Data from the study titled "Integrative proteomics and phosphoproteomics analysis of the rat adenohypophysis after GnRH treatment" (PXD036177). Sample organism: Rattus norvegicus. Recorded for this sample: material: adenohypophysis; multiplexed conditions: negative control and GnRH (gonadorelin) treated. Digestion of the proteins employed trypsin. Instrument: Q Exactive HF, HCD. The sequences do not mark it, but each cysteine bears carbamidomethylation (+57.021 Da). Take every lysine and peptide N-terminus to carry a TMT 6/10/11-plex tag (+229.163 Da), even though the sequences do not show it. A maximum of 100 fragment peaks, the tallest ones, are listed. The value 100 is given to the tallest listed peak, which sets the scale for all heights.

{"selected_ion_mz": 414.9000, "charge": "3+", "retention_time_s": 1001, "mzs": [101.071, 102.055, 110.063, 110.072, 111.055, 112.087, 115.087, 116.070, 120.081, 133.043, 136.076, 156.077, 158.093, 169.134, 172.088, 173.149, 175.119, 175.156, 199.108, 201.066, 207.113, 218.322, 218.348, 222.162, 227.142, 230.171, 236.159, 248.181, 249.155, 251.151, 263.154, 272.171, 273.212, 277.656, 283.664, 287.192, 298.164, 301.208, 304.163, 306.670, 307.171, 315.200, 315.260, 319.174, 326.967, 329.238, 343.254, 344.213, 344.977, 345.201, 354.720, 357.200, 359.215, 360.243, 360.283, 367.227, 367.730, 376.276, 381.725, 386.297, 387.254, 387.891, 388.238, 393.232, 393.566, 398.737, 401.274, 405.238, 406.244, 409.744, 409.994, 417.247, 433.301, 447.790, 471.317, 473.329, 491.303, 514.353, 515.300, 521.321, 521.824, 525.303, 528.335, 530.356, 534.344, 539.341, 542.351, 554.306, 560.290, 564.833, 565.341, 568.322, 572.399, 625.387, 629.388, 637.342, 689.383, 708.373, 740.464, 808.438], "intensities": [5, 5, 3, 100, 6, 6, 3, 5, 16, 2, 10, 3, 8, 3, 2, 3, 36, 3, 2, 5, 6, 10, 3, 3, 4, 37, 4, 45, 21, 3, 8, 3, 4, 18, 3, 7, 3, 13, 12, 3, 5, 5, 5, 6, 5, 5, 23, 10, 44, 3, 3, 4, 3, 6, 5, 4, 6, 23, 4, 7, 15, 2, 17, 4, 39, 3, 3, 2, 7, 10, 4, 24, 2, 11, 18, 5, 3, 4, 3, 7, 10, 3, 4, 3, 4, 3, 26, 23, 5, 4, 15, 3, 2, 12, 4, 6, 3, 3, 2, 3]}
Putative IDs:
  LQAM(ox)HLER - very strong
Modifications: oxidation on M4
Elemental formula: C50[13C]4H92N15[15N]O15S
Theoretical neutral mass: 1241.6753 Da
Mass error: +2.3 ppm
Intensity explained: 44%
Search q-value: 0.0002
Protein match: tRNA (cytosine(34)-C(5))-methyltransferase (Nsun2, D4A3S8)
Protein's organism: Rattus norvegicus
Precursor neutral mass: 1241.678 Da
Order not fixed by the main ion series: none
Matched peaks: 175.119: y1 | 304.163: y2 | 417.247: y3 | 554.306: y4 | 277.656: y4(2+) | 343.254: b1 | 471.317: b2 | 542.351: b3 | 689.383: b4 | 158.093: y1-NH3 | 637.342: y5-CH4SO | 625.387: b4-CH4SO | 808.438: b5-H2O | 315.260: a1 | 514.353: a3 | 393.566: prec-CH4SO(3+) | 101.071: immonium Q | 102.055: immonium E | 110.072: immonium H | 112.087: immonium R-NH3 | 230.171: tag ion